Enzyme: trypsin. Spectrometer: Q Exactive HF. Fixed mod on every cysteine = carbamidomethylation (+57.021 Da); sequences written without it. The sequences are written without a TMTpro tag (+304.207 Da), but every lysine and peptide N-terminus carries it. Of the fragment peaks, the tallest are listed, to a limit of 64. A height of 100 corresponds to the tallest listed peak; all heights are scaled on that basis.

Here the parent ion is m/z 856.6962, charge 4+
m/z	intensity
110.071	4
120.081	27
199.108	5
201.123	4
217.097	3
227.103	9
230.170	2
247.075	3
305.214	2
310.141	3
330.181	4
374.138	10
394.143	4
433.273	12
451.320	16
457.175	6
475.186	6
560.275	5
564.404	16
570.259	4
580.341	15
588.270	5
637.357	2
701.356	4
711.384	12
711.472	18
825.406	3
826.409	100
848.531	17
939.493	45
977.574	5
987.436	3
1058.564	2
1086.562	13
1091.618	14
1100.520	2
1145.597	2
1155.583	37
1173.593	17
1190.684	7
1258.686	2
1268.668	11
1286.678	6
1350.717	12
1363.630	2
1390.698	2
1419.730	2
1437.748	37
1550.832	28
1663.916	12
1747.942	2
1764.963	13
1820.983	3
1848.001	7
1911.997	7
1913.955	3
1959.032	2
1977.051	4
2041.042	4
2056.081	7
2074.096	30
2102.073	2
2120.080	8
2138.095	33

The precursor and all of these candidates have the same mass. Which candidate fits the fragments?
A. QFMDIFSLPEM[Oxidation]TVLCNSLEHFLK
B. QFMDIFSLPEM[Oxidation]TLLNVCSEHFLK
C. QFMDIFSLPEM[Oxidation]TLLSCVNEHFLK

Best fit: C
Matched b and y ions: 18 for A, 20 for B and 23 for C.

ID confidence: high, 99%
Peaks accounted for: 110.07: Imm-H; 120.08: Imm-F; 199.11: internal-PE-28; 201.12: internal-SL; 227.10: internal-PE; 247.08: internal-MD; 305.21: intact tag; 374.14: internal-PEM[Oxidation]; 394.14: internal-FMD; 433.27: b1; 451.32: y1; 475.19: internal-PEM[Oxidation]T; 564.40: y2; 580.34: b2; 588.27: internal-PEM[Oxidation]TL; 701.36: internal-PEM[Oxidation]TLL; 711.38: b3; 711.47: y3; 826.41: b4; 848.53: y4; 939.49: b5; 977.57: y5; 1058.56: a6; 1086.56: b6; 1091.62: y6; 1145.60: a7; 1155.58: b7-18; 1173.59: b7; 1190.68: y7; 1258.69: a8; 1268.67: b8-18; 1286.68: b8; 1350.72: y8; 1419.73: y9-18; 1437.75: y9; 1550.83: y10; 1663.92: y11; 1747.94: y12-17; 1764.96: y12; 1848.00: y13-64; 1912.00: y13; 1977.05: y14-64; 2041.04: y14; 2074.10: y15-64; 2120.08: y15-18; 2138.10: y15